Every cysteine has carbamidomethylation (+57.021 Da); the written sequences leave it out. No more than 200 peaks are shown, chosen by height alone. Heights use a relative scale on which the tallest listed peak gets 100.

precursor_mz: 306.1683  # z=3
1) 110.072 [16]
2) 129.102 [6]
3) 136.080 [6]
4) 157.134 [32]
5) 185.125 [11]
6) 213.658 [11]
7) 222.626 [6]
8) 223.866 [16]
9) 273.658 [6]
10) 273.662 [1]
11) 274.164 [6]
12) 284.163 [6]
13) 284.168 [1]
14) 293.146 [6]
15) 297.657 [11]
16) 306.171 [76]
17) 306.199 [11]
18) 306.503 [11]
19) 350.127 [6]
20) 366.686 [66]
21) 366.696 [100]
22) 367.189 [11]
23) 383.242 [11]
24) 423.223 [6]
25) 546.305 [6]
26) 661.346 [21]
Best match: ALADYVHK (confidence 99%)
Calculated mass: 915.4814 Da
Error: +1.8 ppm
Matched intensity: 61%
Residues whose order the peaks leave open: H7-K8
Peak assignments: 110.072 immonium H, 129.102 y1-H2O+, 157.134 a2+, 185.125 b2+, 273.658 y4++, 284.163 y2+, 306.171 p+++, 306.503 p+++ 13C, 366.686 y6++, 367.189 y6++ 13C, 383.242 y3+, 423.223 y7++, 546.305 y4+, 661.346 y5+

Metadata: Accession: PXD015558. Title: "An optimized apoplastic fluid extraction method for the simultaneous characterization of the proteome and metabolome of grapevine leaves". The sample comes from Vitis vinifera. The sample: material: leaf apoplastic fluid; extract: apoplastic proteins, methanol/ammonium acetate precipitated, in-gel trypsin digest. enzyme=trypsin. Instrument for these spectra: TripleTOF 6600.